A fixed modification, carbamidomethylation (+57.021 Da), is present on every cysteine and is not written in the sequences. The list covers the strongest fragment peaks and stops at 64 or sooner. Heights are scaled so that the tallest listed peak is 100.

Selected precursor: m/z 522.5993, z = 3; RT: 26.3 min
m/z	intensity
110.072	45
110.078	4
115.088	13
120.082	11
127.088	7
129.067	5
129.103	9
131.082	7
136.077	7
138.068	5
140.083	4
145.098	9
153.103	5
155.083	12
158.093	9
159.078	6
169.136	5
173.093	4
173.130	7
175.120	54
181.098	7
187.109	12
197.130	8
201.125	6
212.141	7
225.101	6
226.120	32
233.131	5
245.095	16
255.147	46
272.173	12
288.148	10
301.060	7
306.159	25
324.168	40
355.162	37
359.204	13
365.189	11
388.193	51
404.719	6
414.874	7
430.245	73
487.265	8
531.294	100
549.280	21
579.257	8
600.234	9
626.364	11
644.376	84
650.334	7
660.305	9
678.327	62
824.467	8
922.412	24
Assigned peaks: y1 175.120, y2 272.173, y3 359.204, y4 430.245, y5 531.294, y6 644.376, b2 187.109, b3 324.168, b5 549.280, b6 678.327, b7²⁺ 388.193, b8 922.412, y1-NH3 158.093, y2-NH3 255.147, y6-H2O 626.364, y8-CH4SO 824.467, b3-H2O 306.159, b6-H2O 660.305, a6 650.334, int AS-CO 131.082, int TA-CO 145.098, int TA-H2O 155.083, int AS 159.078, int TA 173.093, int SH 225.101, int PQ 226.120, int PM(+15.99) 245.095, int PQE 355.162, immonium H 110.072
Best candidate: VSHPQEPM(+15.99)LTASPR
How sure: very high, 99%
Error: +5.9 ppm; Matched intensity: 82%; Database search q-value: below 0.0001; Species: Homo sapiens; Neutral mass: 1564.776 Da; Order not shown by the fragments: V1-S2, P4-Q5

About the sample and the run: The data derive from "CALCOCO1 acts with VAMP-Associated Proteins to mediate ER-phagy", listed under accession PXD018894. Sample source (organism): Homo sapiens. Sample conditions: strain: Flp-In T-REx HEK293; material: cell lysate; genotype: stable expression of EGFP-CALCOCO1; treatment: bait: EGFP-CALCOCO1; extract: GFP immunoprecipitate. The protease used was trypsin. Instrument = Q Exactive; fragmentation = HCD.